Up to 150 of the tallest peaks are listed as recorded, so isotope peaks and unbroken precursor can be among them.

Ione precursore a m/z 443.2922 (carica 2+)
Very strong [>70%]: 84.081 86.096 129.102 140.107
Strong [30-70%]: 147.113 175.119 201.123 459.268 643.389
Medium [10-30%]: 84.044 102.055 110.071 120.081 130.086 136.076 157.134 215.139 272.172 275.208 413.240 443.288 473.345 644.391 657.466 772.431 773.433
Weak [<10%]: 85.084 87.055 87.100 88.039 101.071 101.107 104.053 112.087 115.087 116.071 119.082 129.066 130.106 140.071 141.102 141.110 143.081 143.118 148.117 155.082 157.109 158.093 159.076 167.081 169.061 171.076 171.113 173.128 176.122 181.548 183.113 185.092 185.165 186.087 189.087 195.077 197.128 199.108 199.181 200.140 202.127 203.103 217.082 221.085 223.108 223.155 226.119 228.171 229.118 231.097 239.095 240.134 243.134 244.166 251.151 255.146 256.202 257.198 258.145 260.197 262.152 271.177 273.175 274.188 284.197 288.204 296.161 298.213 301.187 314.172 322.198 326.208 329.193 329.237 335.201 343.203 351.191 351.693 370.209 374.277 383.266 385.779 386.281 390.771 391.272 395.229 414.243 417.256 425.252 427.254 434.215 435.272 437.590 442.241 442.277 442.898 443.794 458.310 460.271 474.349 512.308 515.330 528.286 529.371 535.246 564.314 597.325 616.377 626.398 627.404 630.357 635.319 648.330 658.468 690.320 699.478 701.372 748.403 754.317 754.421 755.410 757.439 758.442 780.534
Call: DLK[Propionyl]VVKK
Estimated confidence: 90%
Also possible: none
Chemical formula: C41H76N10O11 | Monoisotopic mass: 884.5695 Da | Error: +0.4 ppm | From protein: Coronin-1C (CORO1C, Q9ULV4) | Residues: 401-407 | Observed mass: 884.570 Da | Order not fixed by the main ion series: none
Fragment annotation:
ion	m/z
y1	147.113
y2	275.208
y3	374.277
y4	473.345
y5	657.466
y5++	329.237
y6++	385.779
b2	229.118
b3	413.240
b4	512.308
y1-H2O	129.102
y1-NH3	130.086
y2-H2O	257.198
b3-H2O	395.229
a1	88.039
a2	201.123
int K[Propionyl]VV	383.266
imm K-NH3	84.081
imm L/I	86.096
imm K	101.107
imm K-NH3 iso1	85.084
imm L/I iso1	87.100
y1-H2O iso1	130.106
y1 iso1	148.117
a2 iso1	202.127
y6++ iso1	386.281
b3 iso1	414.243
y4 iso1	474.349
y5 iso1	658.468

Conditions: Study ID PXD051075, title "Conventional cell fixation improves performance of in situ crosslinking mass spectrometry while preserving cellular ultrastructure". The study covers Escherichia coli and Homo sapiens. Sample conditions: strain: A549; material: cells; treatment: no fixation; dose: 1 mM labeling reagent; time: 30 min labeling; medium: Ham's F-12K with 10% FBS. The proteins were cleaved with trypsin. These are HCD spectra acquired on Orbitrap Eclipse.